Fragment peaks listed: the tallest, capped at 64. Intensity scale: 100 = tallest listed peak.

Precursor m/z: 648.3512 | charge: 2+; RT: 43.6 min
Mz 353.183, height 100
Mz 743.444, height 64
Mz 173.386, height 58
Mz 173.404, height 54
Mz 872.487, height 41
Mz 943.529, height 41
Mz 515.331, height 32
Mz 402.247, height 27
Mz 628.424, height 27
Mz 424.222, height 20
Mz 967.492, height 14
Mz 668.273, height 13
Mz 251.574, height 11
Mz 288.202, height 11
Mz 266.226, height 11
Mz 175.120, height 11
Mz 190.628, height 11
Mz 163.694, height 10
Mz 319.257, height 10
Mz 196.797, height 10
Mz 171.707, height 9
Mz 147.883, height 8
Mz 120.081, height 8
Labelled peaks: 175.120 y1 +R, 288.202 y2 +L, 402.247 y3 +N, 515.331 y4 +L, 628.424 y5 +L, 743.444 y6 +D, 872.487 y7 +E, 943.529 y8 +A, 353.183 b3 +(-17.03)-QLQ, 424.222 b4 +A
Peptide call: (-17.03)-QLQAEDLLNLR
Reliability: 99%
Formula: C56H94N16O19
Theoretical neutral mass: 1294.6881 Da
Mass error: -0.2 ppm
Explained intensity: 62%
Bond coverage: 8 of 10
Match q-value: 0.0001
Protein: Prolyl tripeptidyl peptidase (ptpA3, A0A0D8FQ80)
Protein's organism: Ferrimicrobium acidiphilum
Neutral mass: 1294.688 Da

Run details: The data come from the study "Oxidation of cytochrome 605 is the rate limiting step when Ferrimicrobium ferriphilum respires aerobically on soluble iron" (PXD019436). The sample originates from Ferrimicrobium acidiphilum DSM 19497. Conditions of this sample: run type: fraction series; strain: DSM 19497; material: cells; fraction: basic reverse phase fraction 11. Digestion: trypsin. The fragmentation method was HCD, and the measurements were made on Orbitrap Fusion.